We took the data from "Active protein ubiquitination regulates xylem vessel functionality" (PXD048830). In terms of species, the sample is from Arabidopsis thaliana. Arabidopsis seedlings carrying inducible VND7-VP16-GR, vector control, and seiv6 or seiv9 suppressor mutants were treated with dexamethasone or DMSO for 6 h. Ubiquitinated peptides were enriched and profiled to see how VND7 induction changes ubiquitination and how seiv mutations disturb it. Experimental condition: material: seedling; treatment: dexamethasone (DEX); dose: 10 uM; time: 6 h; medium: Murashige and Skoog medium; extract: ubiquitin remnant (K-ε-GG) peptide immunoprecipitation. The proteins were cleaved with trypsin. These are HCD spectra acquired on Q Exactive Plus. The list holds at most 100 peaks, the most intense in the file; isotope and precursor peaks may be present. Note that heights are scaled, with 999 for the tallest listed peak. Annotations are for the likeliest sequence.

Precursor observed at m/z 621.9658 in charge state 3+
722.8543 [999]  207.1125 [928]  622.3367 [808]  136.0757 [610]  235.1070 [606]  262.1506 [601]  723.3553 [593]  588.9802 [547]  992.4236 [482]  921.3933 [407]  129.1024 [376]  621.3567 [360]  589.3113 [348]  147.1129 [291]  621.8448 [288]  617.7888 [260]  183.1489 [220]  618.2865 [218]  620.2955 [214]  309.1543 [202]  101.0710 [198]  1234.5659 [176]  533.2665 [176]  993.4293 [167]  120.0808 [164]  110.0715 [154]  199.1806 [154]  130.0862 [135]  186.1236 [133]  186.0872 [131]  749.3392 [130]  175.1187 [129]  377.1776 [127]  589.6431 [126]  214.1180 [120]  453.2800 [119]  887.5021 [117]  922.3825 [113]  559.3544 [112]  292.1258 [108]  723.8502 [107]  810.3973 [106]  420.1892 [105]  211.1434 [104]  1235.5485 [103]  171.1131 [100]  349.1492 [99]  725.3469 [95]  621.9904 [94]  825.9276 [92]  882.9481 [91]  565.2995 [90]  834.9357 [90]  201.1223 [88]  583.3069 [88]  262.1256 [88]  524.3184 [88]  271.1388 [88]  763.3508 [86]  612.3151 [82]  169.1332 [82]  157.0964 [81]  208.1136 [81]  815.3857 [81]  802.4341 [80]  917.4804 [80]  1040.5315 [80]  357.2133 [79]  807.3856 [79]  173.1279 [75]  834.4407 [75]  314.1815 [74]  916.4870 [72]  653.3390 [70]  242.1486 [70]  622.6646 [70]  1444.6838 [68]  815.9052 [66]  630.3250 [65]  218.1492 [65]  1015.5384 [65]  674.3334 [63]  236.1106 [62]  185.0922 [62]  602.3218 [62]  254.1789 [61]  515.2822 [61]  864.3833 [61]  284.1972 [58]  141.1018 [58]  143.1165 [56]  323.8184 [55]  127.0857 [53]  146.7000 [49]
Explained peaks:
ion	m/z
imm. Q	101.07
internal GV-CO	129.10
imm. Y	136.08
internal GV	157.10
y1	175.12
internal PI-CO	183.15
internal GQ	186.09
a2	207.11
a2 13C	208.11
internal PI	211.14
b2	235.11
b2 13C	236.11
y2	262.15
b3	292.13
internal K(gg)A	314.18
internal YGQ	349.15
y3	377.18
b4	420.19
internal PIK(gg)	453.28
internal PIK(gg)A	524.32
y5	533.27
b6-H2O	612.32
y11 2+	617.79
y11 2+ 13C	618.29
y6	620.30
b6	630.33
y12 2+	674.33
y13 2+	722.85
y13 2+ 13C	723.36
y7	749.34
y15 2+	815.39
y8	864.38
y9	921.39
y10	992.42
y10 13C	993.43
y11	1234.57
y13	1444.68
Top candidate: AYGQPIK(gg)AGDESGVDSR
Assignment confidence: 0.99
Elemental formula: C77H122N24O30 | Calculated mass: 1862.8759 Da | Mass error: -0.2 ppm | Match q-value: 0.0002